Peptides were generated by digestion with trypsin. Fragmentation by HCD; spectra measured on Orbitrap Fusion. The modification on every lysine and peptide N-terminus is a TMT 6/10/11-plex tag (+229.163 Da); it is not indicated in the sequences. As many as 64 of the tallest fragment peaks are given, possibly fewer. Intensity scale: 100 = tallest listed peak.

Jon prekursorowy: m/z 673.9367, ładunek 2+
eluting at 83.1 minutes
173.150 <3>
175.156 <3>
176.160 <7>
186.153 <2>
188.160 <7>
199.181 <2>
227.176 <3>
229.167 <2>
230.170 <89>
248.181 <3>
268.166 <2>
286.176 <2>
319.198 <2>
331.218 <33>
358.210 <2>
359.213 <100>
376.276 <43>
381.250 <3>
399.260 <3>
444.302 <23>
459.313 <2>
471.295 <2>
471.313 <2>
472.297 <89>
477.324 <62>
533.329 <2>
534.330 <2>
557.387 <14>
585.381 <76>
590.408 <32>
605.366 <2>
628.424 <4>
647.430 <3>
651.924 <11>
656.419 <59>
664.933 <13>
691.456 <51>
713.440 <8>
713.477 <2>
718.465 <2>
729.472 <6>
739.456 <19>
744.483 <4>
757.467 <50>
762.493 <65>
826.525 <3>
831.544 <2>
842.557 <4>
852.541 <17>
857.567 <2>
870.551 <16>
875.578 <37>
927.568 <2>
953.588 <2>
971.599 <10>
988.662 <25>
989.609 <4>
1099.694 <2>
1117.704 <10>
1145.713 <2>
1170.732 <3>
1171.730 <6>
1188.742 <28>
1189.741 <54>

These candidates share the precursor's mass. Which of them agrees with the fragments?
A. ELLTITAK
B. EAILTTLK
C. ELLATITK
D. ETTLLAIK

C fits best.

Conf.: high
Marked peaks: 376.276: y1; 477.324: y2; 590.408: y3; 691.456: y4; 762.493: y5; 875.578: y6; 988.662: y7; 359.213: b1; 472.297: b2; 585.381: b3; 656.419: b4; 757.467: b5; 870.551: b6; 971.599: b7; 459.313: y2-H2O; 744.483: y5-H2O; 857.567: y6-H2O; 739.456: b5-H2O; 852.541: b6-H2O; 953.588: b7-H2O; 331.218: a1; 444.302: a2; 557.387: a3; 628.424: a4; 729.472: a5; 842.557: a6; 664.933: parent-H2O^2; 199.181: internal-LL-CO; 227.176: internal-LL; 268.166: internal-LAT-H2O; 286.176: internal-LAT; 399.260: internal-LLAT; 230.170: whole tag